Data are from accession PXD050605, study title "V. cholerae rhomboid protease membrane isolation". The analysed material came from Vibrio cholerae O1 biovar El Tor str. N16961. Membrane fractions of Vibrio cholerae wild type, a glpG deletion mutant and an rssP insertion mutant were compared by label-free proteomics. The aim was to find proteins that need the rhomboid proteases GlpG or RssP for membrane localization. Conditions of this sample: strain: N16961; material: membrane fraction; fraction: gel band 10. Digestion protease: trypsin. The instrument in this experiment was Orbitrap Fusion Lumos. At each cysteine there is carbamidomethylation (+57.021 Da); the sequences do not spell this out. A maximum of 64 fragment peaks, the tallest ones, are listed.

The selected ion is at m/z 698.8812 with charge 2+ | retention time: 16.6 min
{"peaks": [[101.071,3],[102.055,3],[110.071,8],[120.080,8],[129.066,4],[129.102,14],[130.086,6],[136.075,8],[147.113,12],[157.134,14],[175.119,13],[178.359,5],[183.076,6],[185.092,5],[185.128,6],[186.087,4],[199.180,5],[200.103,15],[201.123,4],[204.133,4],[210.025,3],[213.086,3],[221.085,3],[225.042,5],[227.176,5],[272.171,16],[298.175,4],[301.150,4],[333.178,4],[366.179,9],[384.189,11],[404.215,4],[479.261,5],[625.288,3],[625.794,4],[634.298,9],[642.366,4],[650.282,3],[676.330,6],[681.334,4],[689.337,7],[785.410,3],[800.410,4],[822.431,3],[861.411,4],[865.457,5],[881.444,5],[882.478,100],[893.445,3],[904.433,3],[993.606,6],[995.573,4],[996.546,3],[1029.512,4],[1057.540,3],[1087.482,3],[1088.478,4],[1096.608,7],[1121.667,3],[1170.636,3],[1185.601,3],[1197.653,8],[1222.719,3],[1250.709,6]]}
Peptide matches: {"AQTTIPGGVNSPVR": 0.90}
Modified residues: none | Elemental formula: C59H101N19O20 | Monoisotopic mass: 1395.7470 Da | Mass error: +0.6 ppm | Protein: Glutamate-1-semialdehyde 2,1-aminomutase (hemL, Q9KU97) | Residues: 11-24 | Protein's organism: Vibrio cholerae | Precursor neutral mass: 1395.748 Da | Order taken from the database: A1-Q2, T4-I5, P6-V13
Fragment assignments: 101.071 = immonium Q | 175.119 = y1 | 183.076 = b2-17 | 200.103 = b2 | 301.150 = b3 | 384.189 = b4-18 | 865.457 = y9-17 | 882.478 = y9 | 1096.608 = y11 | 1197.653 = y12